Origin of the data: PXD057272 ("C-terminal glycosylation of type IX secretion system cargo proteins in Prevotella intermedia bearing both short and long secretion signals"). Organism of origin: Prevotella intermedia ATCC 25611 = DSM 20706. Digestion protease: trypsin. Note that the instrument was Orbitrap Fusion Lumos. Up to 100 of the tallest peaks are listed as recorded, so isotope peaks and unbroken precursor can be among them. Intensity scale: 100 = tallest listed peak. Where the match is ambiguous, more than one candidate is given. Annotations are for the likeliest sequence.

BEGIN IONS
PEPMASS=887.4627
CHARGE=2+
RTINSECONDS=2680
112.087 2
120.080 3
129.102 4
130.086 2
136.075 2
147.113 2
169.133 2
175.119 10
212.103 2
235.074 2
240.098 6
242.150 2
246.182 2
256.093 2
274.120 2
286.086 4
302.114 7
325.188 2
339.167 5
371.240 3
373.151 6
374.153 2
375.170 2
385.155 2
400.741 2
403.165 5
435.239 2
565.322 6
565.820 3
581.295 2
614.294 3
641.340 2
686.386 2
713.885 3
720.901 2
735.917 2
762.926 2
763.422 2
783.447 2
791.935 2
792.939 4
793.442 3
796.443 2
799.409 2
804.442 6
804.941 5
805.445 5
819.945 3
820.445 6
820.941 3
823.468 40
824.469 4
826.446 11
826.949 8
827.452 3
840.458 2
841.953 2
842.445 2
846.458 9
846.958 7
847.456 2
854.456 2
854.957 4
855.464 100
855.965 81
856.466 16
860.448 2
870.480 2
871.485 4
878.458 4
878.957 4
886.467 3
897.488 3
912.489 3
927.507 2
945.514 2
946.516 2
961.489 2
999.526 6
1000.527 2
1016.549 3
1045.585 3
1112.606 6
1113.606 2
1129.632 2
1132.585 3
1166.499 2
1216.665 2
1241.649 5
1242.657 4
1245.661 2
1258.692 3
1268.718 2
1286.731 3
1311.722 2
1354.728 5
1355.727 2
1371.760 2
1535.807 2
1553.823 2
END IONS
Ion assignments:
855.464 parent-CH4SO 2+
855.965 parent-CH4SO 2+ 13C
856.466 parent-CH4SO 2+ 13C2
175.119 y1
999.526 y8-NH3
240.098 b2-CH4SO
1112.606 y9-NH3
565.322 y9 2+
339.167 b3-CH4SO
403.165 b3
1354.728 y11-NH3
1241.649 y10-NH3
792.939 y13 2+
878.957 parent-H2O 2+ 13C
1242.657 y10-NH3 13C
878.458 parent-H2O 2+
286.086 b2-H2O
793.442 y13 2+ 13C
912.489 y7-NH3
565.820 y9 2+ 13C
1016.549 y8
1000.527 y8-NH3 13C
385.155 b3-H2O
375.170 a3
735.917 y12 2+
783.447 y6-NH3
686.386 y11 2+
1113.606 y9-NH3 13C
1355.727 y11-NH3 13C
112.087 imm R-NH3
1371.760 y11
1535.807 b13-CH4SO
581.295 b5-CH4SO
1129.632 y9
Top candidate: (ac)-M(ox)NVLELSEQEIVRR, probability 0.99
Mods: acetylation on the N-terminus and oxidation on M1
Chemical formula: C74H128N22O26S
Theoretical neutral mass: 1772.9091 Da
Bonds covered: 6 of 13
Taxon: Prevotella intermedia
Order not shown by the fragments: L4-E5, S7-R13